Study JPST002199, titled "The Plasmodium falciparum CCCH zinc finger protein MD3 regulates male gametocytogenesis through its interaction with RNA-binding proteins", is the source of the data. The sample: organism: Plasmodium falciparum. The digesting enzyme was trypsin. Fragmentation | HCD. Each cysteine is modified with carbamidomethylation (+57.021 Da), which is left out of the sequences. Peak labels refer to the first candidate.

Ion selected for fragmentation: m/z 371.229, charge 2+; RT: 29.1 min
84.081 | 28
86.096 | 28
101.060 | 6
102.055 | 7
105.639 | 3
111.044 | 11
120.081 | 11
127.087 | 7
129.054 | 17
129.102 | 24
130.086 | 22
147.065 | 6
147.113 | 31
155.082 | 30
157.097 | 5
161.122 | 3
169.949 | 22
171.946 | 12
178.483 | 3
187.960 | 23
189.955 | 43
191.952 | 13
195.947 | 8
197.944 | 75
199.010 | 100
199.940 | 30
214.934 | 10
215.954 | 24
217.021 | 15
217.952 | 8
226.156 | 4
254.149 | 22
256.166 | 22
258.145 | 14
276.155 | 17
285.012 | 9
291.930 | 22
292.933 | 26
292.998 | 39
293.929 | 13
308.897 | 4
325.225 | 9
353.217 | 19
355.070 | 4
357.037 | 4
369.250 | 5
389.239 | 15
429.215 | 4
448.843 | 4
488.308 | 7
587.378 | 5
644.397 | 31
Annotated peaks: {"84.08": "immonium K-NH3", "86.10": "immonium L/I", "102.06": "immonium E", "127.09": "a2", "129.10": "y1-H2O", "130.09": "y1-NH3", "147.11": "y1", "155.08": "b2", "226.16": "a3", "254.15": "b3", "256.17": "internal GVV", "258.15": "y2-H2O", "276.16": "y2", "325.23": "a4", "353.22": "b4", "369.25": "internal GVVI", "389.24": "y3", "488.31": "y4", "587.38": "y5", "644.40": "y6"}
Assignment: PGVVIEK (0.99)
Mods: none
Theoretical neutral mass: 740.4432 Da
Intensity explained: 38%
Observed mass: 740.443 Da
Cleavage: one end was not made by the enzyme